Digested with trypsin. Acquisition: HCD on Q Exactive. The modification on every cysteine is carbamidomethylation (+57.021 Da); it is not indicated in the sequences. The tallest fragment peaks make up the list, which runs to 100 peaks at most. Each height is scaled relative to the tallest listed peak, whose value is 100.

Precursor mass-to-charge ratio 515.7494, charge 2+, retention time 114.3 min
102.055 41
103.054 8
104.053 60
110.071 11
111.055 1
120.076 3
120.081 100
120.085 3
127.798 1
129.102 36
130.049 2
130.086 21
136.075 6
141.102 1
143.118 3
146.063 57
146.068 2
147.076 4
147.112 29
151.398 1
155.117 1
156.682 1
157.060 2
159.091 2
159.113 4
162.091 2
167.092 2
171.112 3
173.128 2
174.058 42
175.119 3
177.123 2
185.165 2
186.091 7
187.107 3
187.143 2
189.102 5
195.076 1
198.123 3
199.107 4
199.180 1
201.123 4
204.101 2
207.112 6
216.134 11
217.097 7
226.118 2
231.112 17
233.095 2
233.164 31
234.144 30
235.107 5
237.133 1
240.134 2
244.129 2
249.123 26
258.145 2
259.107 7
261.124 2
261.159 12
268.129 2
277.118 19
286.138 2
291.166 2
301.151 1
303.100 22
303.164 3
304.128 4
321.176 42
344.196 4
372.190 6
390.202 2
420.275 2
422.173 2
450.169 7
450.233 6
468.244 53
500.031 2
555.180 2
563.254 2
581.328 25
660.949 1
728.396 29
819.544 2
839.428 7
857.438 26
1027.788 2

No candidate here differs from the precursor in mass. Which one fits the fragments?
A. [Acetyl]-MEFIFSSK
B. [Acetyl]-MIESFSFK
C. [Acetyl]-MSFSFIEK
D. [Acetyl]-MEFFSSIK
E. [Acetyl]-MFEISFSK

Selected: A, [Acetyl]-MEFIFSSK. Ion matches (b and y): 12 for A, 3 for B, 3 for C, 8 for D and 9 for E.

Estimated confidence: firm
Fragment assignments: {"imm(F)": 120.081, "imm(M)": 104.053, "a(1)": 146.063, "y(4)": 468.244, "y(3)": 321.176, "b(1)": 174.058, "imm(E)": 102.055, "y(1)-H2O": 129.102, "internal FI-CO": 233.164, "y(2)": 234.144, "y(6)": 728.396, "y(1)": 147.112, "internal EF-CO": 249.123, "y(7)": 857.438, "y(5)": 581.328, "b(2)": 303.100, "y(1)-NH3": 130.086, "internal EF": 277.118, "internal FI": 261.159, "y(2)-H2O": 216.134, "b(3)": 450.169, "internal FS-H2O": 217.097, "internal EF-H2O": 259.107, "y(7)-H2O": 839.428, "internal FS-CO": 207.112, "y(4)-H2O": 450.233, "internal EFI-H2O": 372.190, "internal FS": 235.107, "y(3)-H2O": 303.164, "a(3)": 422.173, "internal EFI": 390.202, "y(5)++": 291.166, "b(4)": 563.254}